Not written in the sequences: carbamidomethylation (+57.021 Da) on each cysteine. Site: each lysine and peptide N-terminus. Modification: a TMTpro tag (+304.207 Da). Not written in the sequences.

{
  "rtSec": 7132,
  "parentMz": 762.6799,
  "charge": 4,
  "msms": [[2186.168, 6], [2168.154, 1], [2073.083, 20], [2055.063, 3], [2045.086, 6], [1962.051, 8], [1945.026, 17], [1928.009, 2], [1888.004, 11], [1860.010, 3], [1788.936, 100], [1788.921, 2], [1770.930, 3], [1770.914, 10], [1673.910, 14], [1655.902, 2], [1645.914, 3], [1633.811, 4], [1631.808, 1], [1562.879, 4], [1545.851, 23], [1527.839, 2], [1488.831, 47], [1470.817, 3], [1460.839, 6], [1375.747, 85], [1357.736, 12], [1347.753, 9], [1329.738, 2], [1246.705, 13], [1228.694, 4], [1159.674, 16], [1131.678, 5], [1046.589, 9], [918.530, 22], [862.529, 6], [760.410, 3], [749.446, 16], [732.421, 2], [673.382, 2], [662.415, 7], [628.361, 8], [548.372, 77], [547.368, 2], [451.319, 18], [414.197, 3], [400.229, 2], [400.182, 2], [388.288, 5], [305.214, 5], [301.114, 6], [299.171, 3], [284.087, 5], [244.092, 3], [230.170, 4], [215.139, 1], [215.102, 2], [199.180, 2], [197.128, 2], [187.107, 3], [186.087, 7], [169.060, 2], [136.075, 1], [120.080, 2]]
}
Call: RQTLDQLSEIGQDVGQLLSNPK, almost certain
PTMs: only the fixed ones; Molecular formula: C119[13C]14H225N33[15N]4O43; Mass error: -0.1 ppm; Bonds covered: 17 of 21; Source protein: Utrophin (Utrn, E9Q6R7); Order taken from the database: R1-D5
Labelled peaks:
1788.94,b13
1375.75,b9
548.37,y2
1488.83,b10
1545.85,b11
918.53,b5
2073.08,b16
451.32,y1
1945.03,b15
749.45,y4
1159.67,b7
1673.91,b12
1246.71,b8
1357.74,b9-H2O
1888.00,b14
1046.59,b6
1347.75,a9
662.42,y3
186.09,GQ internal
1460.84,a10
301.11,GQD internal
2045.09,a16
2186.17,b17
862.53,y5
1131.68,a7
305.21,tag ion
1228.69,b8-H2O
1470.82,b10-H2O
1645.91,a12
1770.93,b13-H2O
299.17,IGQ internal
2055.06,b16-H2O
244.09,DQ internal
1860.01,a14
414.20,IGQD internal
187.11,DV-CO internal
400.18,GQDV internal
215.10,DV internal
1928.01,b15-NH3
197.13,TL-H2O internal
1527.84,b11-H2O
732.42,y4-NH3
1655.90,b12-H2O
2168.15,b17-H2O
215.14,TL internal

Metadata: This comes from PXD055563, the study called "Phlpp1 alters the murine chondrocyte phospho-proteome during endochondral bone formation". The sample was sourced from Mus musculus. Sample conditions: material: chondrocytes; extract: total protein (unenriched); fraction: 10. The sample was digested using trypsin. Instrument | Orbitrap Fusion Lumos.